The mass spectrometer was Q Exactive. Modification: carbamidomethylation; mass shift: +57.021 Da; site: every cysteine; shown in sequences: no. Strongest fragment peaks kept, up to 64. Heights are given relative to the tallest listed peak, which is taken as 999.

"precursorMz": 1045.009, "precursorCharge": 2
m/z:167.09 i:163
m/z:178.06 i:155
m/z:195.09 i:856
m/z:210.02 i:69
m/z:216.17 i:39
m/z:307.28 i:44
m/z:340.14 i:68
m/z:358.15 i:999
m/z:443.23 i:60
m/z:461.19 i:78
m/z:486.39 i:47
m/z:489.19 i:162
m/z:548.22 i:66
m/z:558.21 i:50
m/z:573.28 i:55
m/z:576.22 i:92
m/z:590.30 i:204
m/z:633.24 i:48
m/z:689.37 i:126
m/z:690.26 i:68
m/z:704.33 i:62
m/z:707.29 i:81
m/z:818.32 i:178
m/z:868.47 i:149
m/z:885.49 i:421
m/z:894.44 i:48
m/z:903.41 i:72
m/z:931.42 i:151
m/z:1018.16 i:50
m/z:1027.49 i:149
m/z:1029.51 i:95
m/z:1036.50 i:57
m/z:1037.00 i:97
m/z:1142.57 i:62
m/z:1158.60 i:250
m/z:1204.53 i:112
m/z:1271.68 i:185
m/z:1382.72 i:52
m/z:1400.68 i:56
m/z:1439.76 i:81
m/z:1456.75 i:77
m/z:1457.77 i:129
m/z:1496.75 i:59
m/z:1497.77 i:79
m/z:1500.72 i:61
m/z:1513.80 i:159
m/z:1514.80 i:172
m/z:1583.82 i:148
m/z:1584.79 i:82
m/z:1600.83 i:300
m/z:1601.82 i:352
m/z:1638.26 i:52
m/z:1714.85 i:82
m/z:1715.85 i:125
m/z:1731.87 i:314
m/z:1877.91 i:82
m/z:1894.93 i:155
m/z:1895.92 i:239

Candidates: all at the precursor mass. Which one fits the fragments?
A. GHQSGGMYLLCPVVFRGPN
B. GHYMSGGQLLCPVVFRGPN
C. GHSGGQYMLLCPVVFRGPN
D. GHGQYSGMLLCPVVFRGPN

GHYMSGGQLLCPVVFRGPN, labeled B. Ion types: b and y; matched: 12 for A, 20 for B, 12 for C and 12 for D.

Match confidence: confident, 99%
What each peak is: 167.09 (a2), 195.09 (b2), 340.14 (b3-H2O), 358.15 (b3), 443.23 (y4), 461.19 (a4), 489.19 (b4), 558.21 (b5-H2O), 573.28 (y5-NH3), 576.22 (b5), 590.30 (y5), 633.24 (b6), 689.37 (y6), 690.26 (b7), 818.32 (b8), 868.47 (y8-NH3), 885.49 (y8), 903.41 (a9), 931.42 (b9), 1036.50 (parent-NH3²⁺), 1037.00 (parent-NH3²⁺+i), 1158.60 (y10), 1204.53 (b11), 1271.68 (y11), 1382.72 (y12-NH3), 1439.76 (y13-NH3), 1456.75 (y13), 1457.77 (y13+i), 1496.75 (y14-NH3), 1497.77 (y14-NH3+i), 1513.80 (y14), 1514.80 (y14+i), 1583.82 (y15-NH3), 1600.83 (y15), 1601.82 (y15+i), 1714.85 (y16-NH3), 1715.85 (y16-NH3+i), 1731.87 (y16), 1877.91 (y17-NH3), 1894.93 (y17), 1895.92 (y17+i)